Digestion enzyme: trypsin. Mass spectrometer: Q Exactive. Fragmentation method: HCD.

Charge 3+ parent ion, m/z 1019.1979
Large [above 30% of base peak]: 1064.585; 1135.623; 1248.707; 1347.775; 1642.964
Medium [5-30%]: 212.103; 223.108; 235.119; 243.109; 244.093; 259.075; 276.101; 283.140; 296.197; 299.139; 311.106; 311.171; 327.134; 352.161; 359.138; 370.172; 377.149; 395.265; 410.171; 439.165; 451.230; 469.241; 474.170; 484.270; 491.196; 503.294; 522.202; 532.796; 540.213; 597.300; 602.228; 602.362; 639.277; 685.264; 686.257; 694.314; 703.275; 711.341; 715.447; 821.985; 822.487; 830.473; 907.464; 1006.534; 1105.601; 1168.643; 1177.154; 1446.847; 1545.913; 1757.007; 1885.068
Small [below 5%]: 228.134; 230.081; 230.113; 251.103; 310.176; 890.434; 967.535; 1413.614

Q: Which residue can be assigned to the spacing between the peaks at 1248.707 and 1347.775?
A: The match is valine (V): gap 99.068, residue mass 99.068.

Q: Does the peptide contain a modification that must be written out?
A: Yes, list oxidation on M3.

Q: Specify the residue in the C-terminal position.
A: That is arginine (R).

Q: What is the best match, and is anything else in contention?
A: YYM(ox)QTPANSVQNPVVVLAPHDLVGTVAR, 99%

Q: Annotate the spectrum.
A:
ion	m/z
NP internal	212.103
VQ internal	228.134
QT internal	230.113
PH internal	235.119
QN internal	243.109
M(ox)Q internal	276.101
PAN internal	283.140
PVV internal	296.197
a2+	299.139
YM(ox) internal	311.106
NPV internal	311.171
b2+	327.134
M(ox)QT-H2O internal	359.138
PANS internal	370.172
M(ox)QT internal	377.149
PVVV internal	395.265
b3-CH4SO+	410.171
YM(ox)Q internal	439.165
PANSV internal	469.241
b3+	474.170
y9++	484.270
y5+	503.294
y10++	532.796
YM(ox)QT internal	540.213
PANSVQ internal	597.300
b4+	602.228
y6+	602.362
b5-CH4SO+	639.277
b5-H2O+	685.264
b5+	703.275
y7+	715.447
y16++	821.985
y16++ isotope	822.487
y8+	830.473
y9+	967.535
y10+	1064.585
y11+	1135.623
y23-NH3++	1168.643
y23++	1177.154
y12+	1248.707
y13+	1347.775
b12+	1413.614
y14+	1446.847
y15+	1545.913
y16+	1642.964
y17+	1757.007
y18+	1885.068

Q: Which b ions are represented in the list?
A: b2, b3, b4, b5 and b12.

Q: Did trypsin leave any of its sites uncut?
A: None.